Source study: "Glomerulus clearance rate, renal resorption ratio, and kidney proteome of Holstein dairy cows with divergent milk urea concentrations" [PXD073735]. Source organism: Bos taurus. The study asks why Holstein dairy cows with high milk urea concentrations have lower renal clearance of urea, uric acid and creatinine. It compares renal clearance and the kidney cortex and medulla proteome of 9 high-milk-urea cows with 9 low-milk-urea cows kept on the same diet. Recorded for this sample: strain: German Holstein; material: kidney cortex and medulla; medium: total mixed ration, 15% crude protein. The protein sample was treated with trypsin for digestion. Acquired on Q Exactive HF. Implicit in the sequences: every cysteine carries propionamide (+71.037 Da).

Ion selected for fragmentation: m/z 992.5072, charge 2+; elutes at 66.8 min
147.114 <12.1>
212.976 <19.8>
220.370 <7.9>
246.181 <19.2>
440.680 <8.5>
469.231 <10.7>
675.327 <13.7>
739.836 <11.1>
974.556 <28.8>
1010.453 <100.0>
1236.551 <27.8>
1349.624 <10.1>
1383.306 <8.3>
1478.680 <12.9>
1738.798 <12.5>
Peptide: (ac)-AGPRPSSEADPEIELFVK
Confidence: 0.90
Not ruled out: nothing close
Modifications: acetylation on the N-terminus
Formula: C88H138N22O30
Explained intensity: 85%
From protein: Chloride intracellular channel protein 2 (CLIC2, A2VE46)
Organism: Bos taurus
Residues whose order the peaks leave open: A1-D10, P11-E12, L15-F16
Identified fragments:
  147.11 y1+
  246.18 y2+
  974.56 y8+
  1010.45 b10+
  1236.55 b12+
  1349.62 b13+
  675.33 b13++
  1478.68 b14+
  739.84 b14++
  1738.80 b16+
  469.23 internal PEIE